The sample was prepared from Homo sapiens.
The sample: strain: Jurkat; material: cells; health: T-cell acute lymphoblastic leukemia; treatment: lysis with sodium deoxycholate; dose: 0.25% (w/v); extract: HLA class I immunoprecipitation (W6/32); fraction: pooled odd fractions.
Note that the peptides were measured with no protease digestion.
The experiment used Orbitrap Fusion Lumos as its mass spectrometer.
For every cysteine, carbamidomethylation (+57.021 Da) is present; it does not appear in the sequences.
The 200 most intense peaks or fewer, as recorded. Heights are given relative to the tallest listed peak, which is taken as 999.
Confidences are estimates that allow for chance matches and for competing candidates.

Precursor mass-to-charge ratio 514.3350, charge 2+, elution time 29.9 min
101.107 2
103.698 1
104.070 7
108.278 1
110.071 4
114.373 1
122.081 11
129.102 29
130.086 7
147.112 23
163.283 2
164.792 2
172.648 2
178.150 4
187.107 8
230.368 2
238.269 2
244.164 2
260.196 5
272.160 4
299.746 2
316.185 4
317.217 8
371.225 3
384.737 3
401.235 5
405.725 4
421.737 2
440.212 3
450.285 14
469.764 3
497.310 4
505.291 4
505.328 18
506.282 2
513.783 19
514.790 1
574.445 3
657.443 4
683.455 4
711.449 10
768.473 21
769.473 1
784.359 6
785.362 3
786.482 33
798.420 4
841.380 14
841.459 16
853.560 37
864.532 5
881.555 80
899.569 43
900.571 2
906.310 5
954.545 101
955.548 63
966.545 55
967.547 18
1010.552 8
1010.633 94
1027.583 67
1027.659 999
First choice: KIERAIGLK (prob. 0.90)
PTMs: none
Chemical formula: C46H86N14O12
Monoisotopic mass: 1026.6550 Da
Share of listed intensity explained: 70%
Bonds covered: 6 of 8
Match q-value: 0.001
Source protein: Endothelial differentiation-related factor 1 (EDF1, O60869)
Ions assigned: y1 (147.112), y2 (260.196), y3 (317.217), y6 (657.443), y7 (786.482), y8 (899.569), y8^2+ (450.285), b3 (371.225), b6 (711.449), b7 (768.473), b7^2+ (384.737), b8 (881.555), y1-H2O (129.102), y1-NH3 (130.086), b8-NH3 (864.532), a1 (101.107), a6 (683.455), a8 (853.560), parent-H2O^2+ (505.328), parent (1027.659), b7 isotope (769.473), y8 isotope (900.571)